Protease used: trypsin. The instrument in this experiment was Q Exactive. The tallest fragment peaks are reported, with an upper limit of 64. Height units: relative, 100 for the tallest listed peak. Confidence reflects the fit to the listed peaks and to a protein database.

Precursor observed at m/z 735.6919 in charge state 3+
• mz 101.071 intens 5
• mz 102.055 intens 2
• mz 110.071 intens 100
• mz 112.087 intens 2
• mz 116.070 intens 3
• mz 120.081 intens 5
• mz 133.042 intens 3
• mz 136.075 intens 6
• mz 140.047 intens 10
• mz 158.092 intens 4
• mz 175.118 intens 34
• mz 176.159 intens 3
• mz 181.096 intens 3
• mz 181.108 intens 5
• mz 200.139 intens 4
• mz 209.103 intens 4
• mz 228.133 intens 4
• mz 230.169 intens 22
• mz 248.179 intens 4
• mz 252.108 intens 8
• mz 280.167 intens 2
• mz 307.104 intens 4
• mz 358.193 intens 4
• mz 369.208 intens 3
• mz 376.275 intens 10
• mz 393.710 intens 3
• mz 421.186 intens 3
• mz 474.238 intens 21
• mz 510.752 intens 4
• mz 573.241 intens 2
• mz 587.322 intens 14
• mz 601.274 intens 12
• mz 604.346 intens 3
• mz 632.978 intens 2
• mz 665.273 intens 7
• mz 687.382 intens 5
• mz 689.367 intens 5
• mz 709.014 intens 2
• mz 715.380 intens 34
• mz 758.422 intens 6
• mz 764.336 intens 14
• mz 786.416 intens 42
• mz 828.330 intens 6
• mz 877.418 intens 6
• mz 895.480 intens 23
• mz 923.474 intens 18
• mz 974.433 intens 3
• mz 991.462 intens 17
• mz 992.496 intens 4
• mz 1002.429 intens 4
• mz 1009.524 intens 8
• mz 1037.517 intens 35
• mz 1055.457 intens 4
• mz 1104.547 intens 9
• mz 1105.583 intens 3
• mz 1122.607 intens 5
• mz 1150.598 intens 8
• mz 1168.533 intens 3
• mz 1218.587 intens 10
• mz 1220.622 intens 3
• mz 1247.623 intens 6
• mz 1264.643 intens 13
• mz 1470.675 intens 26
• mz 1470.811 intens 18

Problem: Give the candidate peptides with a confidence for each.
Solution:
  [TMT6plex]-EDIQAHNINIYPM[Oxidation]MDR	0.95
  [TMT6plex]-EDIQAHNINIYPMM[Oxidation]DR	0.05

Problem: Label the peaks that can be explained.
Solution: [(101.071, "imm Q"), (102.055, "imm E"), (110.071, "imm H"), (112.087, "imm R-NH3"), (136.075, "imm Y"), (158.092, "y1-NH3"), (175.118, "y1"), (181.108, "AH-CO internal"), (200.139, "NI-CO internal"), (209.103, "AH internal"), (228.133, "NI internal"), (230.169, "tag ion"), (252.108, "HN internal"), (421.186, "y3"), (474.238, "b2"), (510.752, "b7-NH3++"), (587.322, "b3"), (601.274, "y5-CH4SO"), (665.273, "y5"), (687.382, "a4"), (689.367, "b10++"), (715.380, "b4"), (758.422, "a5"), (764.336, "y6-CH4SO"), (786.416, "b5"), (828.330, "y6"), (877.418, "y7-CH4SO"), (895.480, "a6"), (923.474, "b6"), (991.462, "y8-CH4SO"), (1009.524, "a7"), (1037.517, "b7"), (1055.457, "y8"), (1104.547, "y9-CH4SO"), (1122.607, "a8"), (1150.598, "b8"), (1218.587, "y10-CH4SO"), (1247.623, "b9-NH3"), (1264.643, "b9")]

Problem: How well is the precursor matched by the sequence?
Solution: Theory gives m/z 735.6925; the error is then -0.8 ppm.